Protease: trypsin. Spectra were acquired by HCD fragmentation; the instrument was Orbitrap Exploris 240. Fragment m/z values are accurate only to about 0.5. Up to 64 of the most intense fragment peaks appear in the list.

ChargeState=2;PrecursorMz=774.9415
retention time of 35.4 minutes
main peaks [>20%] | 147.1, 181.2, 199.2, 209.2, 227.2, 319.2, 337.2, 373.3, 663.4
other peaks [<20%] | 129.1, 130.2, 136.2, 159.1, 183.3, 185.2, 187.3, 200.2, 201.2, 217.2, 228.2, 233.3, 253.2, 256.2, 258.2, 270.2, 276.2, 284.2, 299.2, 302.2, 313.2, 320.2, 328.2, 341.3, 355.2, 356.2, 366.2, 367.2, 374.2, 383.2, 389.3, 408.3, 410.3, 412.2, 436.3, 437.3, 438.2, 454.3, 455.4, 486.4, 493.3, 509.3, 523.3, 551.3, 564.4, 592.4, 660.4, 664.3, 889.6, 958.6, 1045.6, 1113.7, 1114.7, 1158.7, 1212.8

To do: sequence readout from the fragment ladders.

Given a precursor m/z of 774.9415 and a charge of 2+, the neutral mass equals 1547.868 Da.

The y ions, taken from the C-terminus, build up from water plus a proton (19.018):
y1 147.1: +128.1 = K/Q
y2 276.2: +129.1 = E
y3 373.3: +97.1 = P
y4 486.4: +113.1 = L/I
y6 660.4: +174.0 = a gap that may be A + C, or S + S (this step gives no order)
y? 1113.7: +453.3 = an unread stretch
y? 1212.8: +99.1 = V
Delta mass, final y ion to intact peptide (MH+): 336.1 = an unread stretch

Start at 1.007 (a proton) and follow the b series from the N-terminus:
b2 209.2: +208.2 = a gap that may be A + H (this step gives no order)
b3 337.2: +128.0 = K/Q
b4 436.3: +99.1 = V
b5 493.3: +57.0 = G
b6 592.4: +99.1 = V
b7 663.4: +71.0 = A
b9 889.6: +226.2 = a gap that may be E + P, or L/I + L/I (this step gives no order)

Together the steps give <208.2>(K/Q)VGVA<226.2><174.0>LPE(K/Q), with each open stretch written as its mass. L stands for leucine or isoleucine, which have the same mass.

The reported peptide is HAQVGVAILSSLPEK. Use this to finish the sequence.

208.2 = HA (calculated 208.096)
226.2 = IL (calculated 226.168)
174.0 = SS (calculated 174.064)
Calculated mass 1547.867 Da; observed 1547.868 Da.

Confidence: high, 99%
Annotation: 129.1 -> y1-H2O+; 147.1 -> y1+; 181.2 -> a2+; 209.2 -> b2+; 258.2 -> y2-H2O+; 276.2 -> y2+; 319.2 -> b3-H2O+; 337.2 -> b3+; 355.2 -> y3-H2O+; 373.3 -> y3+; 374.2 -> y3+ 13C; 408.3 -> a4+; 436.3 -> b4+; 486.4 -> y4+; 493.3 -> b5+; 564.4 -> a6+; 592.4 -> b6+; 660.4 -> y6+; 663.4 -> b7+; 664.3 -> b7+ 13C; 889.6 -> b9+; 958.6 -> b10-H2O+; 1045.6 -> b11-H2O+; 1113.7 -> y11+; 1114.7 -> y11+ 13C; 1158.7 -> b12-H2O+; 1212.8 -> y12+